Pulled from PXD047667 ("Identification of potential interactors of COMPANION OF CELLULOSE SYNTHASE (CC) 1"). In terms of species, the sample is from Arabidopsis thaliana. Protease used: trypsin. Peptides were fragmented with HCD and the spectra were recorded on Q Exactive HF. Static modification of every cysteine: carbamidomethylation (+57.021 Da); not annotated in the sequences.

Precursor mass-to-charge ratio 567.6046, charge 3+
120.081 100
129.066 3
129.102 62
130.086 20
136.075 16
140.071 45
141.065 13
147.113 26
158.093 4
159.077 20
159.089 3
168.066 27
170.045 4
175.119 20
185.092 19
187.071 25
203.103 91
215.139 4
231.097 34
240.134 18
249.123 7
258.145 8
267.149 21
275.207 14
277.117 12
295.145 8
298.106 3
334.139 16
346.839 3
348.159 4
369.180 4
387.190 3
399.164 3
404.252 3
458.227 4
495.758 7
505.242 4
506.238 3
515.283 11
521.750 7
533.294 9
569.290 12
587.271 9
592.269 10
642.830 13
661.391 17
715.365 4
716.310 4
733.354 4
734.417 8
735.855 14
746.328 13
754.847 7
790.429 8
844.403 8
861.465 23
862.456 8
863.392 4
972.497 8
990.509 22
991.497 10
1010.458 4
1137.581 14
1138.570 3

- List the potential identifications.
  TEGEFFEAEKEEKK 0.99

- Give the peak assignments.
  120.081,F immonium
129.102,y1-H2O
130.086,y1-NH3
147.113,y1
159.077,internal EG-CO
187.071,internal EG
203.103,a2
231.097,b2
249.123,internal EF-CO
258.145,y4-H2O++
267.149,y4++
275.207,y2
277.117,internal EF
295.145,internal FF
334.139,internal GEF
369.180,internal EKE-H2O
387.190,internal EKE
404.252,y3
458.227,internal EAEK
495.758,y8++
515.283,y4-H2O
533.294,y4
569.290,y9++
642.830,y10++
661.391,y5
735.855,y12++
790.429,y6
861.465,y7
972.497,y8-H2O
990.509,y8
1137.581,y9

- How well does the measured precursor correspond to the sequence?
  -1.2 ppm, based on a calculated m/z of 567.6053.

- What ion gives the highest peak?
  What appears at m/z 120.081 is F immonium, namely the immonium ion of phenylalanine.

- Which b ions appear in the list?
  b2.